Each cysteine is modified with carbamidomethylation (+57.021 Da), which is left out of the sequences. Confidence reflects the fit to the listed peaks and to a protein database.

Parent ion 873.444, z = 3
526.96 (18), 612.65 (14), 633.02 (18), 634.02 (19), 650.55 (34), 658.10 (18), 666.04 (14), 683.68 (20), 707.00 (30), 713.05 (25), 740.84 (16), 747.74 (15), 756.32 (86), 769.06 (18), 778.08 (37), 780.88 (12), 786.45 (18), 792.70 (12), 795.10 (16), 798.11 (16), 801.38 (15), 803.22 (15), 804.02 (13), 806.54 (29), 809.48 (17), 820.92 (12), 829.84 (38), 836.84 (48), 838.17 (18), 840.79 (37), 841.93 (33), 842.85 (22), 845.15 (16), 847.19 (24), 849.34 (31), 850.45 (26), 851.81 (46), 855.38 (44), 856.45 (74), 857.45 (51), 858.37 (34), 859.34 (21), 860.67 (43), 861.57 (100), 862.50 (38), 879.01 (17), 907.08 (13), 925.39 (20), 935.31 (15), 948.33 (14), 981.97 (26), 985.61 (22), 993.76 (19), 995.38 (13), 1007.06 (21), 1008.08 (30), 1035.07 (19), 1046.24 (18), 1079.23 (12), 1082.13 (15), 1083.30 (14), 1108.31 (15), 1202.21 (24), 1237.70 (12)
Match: KEWPDLIGSLLNNMTQADSSASLK, probability 90%
Molecular formula: C113H184N30O39S
Calculated monoisotopic mass: 2617.3058 Da
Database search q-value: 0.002
Neutral mass: 2617.310 Da
What each peak is: 683.68 [y13^2 or b12^2]; 740.84 [b13^2 or y14^2]; 806.54 [b14^2]; 840.79 [y16^2]; 925.39 [y18^2]; 981.97 [y19^2]

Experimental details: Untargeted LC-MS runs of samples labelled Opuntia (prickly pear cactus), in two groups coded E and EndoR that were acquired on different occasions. Digestion of the proteins employed trypsin. MS2 fragmentation method: CID. The fragment scans are low resolution (about ±0.5 m/z).